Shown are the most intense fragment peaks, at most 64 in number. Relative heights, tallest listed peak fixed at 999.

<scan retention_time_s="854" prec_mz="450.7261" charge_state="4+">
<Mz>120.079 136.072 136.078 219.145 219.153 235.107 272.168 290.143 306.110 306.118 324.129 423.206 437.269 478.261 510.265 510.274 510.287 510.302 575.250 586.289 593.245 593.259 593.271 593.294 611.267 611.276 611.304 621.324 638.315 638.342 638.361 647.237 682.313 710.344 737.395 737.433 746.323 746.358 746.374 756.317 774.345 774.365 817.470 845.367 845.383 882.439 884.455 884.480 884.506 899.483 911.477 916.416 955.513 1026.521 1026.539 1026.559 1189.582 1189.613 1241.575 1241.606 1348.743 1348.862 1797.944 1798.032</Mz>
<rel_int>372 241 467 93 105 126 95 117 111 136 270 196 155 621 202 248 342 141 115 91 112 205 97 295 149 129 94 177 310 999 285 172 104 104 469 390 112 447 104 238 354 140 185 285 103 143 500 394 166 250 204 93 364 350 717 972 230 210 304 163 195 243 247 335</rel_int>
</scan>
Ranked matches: {"ADHVSTYAAFVQTHRP": 0.99}
Modified residues: none
Calculated monoisotopic mass: 1798.8751 Da
Share of listed intensity explained: 41%
Cleavages seen: 10 of 15
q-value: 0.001
Protein: HLA class II histocompatibility antigen, DP alpha 1 chain (HLA-DPA1, P20036)
Residues whose order the peaks leave open: A1-H3, S5-T6, T13-H14, R15-P16
Fragment matches:
120.079: immonium F
136.078: immonium Y
235.107: internal YA
272.168: y2
306.118: b3-H2O
324.129: b3
423.206: b4
478.261: y8(2+)
510.274: y4
593.271: b6-H2O
611.276: b6
638.342: y5
737.395: y6
756.317: b7-H2O
774.345: b7
845.383: b8
884.480: y7
916.416: b9
955.513: y8
1026.539: y9
1189.613: y10

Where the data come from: Sample from Homo sapiens. Experimental condition: run type: fraction series; strain: IHW09052; material: HLA-homozygous B lymphoblastoid cells; medium: RPMI with 15% fetal bovine serum and sodium pyruvate; extract: HLA-DQ-bound peptides (SPVL3 antibody affinity eluate); fraction: RP-HPLC fraction 20. The peptides under study were measured in the absence of a protease digestion step. For these measurements the instrument was TripleTOF 5600.